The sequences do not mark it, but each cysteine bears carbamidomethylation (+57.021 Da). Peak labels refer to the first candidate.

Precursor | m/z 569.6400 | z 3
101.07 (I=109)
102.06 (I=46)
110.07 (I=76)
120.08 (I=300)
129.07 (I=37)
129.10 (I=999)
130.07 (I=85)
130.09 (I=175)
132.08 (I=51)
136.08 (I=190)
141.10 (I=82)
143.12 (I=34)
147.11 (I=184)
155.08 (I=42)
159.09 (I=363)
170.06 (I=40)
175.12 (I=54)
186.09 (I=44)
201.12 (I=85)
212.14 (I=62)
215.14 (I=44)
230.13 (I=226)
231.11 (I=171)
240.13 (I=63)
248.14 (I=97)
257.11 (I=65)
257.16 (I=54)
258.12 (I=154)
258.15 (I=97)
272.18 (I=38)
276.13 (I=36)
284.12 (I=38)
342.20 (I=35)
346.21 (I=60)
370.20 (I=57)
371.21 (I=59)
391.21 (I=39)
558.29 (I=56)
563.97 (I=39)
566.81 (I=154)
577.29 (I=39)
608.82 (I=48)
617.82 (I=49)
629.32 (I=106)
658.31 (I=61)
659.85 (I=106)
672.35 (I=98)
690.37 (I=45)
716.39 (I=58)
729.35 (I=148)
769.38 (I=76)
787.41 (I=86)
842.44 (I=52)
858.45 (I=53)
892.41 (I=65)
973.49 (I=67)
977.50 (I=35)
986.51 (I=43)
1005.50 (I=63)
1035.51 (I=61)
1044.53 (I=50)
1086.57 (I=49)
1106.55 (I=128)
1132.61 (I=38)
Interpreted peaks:
| m/z | ion |
|---|---|
| 147.11 | y1 +K |
| 346.21 | y3 +AQ |
| 629.32 | y6 +PGE |
| 1132.61 | y10 |
| 566.81 | y10^2 |
| 659.85 | y11^2 +W |
| 716.39 | y12^2 +L |
| 276.13 | b2 +QF |
| 129.10 | y1-H2O |
| 130.09 | y1-NH3 |
| 257.16 | y2-H2O |
| 258.15 | y2-NH3 |
| 558.29 | y10-NH3^2 |
| 258.12 | b2-H2O |
| 371.21 | b3-H2O |
| 672.35 | b11-H2O^2 |
| 101.07 | a1 |
| 248.14 | a2 |
| 284.12 | int(PGE) |
| 391.21 | int(SFR) |
| 577.29 | int(WSFR) |
| 102.06 | imm(E) |
| 120.08 | imm(F) |
| 159.09 | imm(W) |
Hits:
  QFLWSFRLPGEAQK, very likely, 90%
Modifications: none
Chemical formula: C81H119N21O20
Precursor mass error: +2.4 ppm
Matched intensity: 55%
Order not shown by the fragments: Q1-F2, S5-L8, P9-E11, A12-Q13

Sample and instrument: The sample was prepared from Homo sapiens. Sample details: material: peripheral blood mononuclear cells; treatment: untreated control; extract: cytoplasmic proteins; method: LC-MS/MS, Q Exactive. Cleavage enzyme: trypsin. Fragmentation by HCD.